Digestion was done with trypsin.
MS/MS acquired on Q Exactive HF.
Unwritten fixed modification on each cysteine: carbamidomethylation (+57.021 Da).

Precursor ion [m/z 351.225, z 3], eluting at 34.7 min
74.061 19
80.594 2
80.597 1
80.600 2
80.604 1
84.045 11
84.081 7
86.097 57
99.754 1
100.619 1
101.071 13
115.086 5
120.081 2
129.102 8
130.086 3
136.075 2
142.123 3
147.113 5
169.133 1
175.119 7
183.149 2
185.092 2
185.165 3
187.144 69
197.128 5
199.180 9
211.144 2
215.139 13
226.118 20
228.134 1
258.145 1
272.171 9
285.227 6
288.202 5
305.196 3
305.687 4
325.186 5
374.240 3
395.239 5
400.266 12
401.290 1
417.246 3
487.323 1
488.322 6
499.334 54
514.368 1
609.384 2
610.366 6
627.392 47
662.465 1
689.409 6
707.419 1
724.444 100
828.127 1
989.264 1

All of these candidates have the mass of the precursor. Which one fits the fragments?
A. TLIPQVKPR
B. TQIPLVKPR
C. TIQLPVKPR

The answer is A, TLIPQVKPR. The b and y ion matches total 7 for A, 4 for B and 5 for C.

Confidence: confident
Ion assignments: {"y6": 724.44, "a2": 187.14, "Imm-L/I": 86.10, "y4": 499.33, "y5": 627.39, "int PQ": 226.12, "a1": 74.06, "b2": 215.14, "Imm-Q": 101.07, "y3": 400.27, "Imm-Q-NH3": 84.05, "y2": 272.17, "y1": 175.12, "Imm-K-NH3": 84.08, "y5-NH3": 610.37, "int PQV": 325.19, "b2-H2O": 197.13, "y5-NH3(2+)": 305.69, "int IP-CO": 183.15, "int IP": 211.14, "int QV": 228.13, "y6-NH3": 707.42}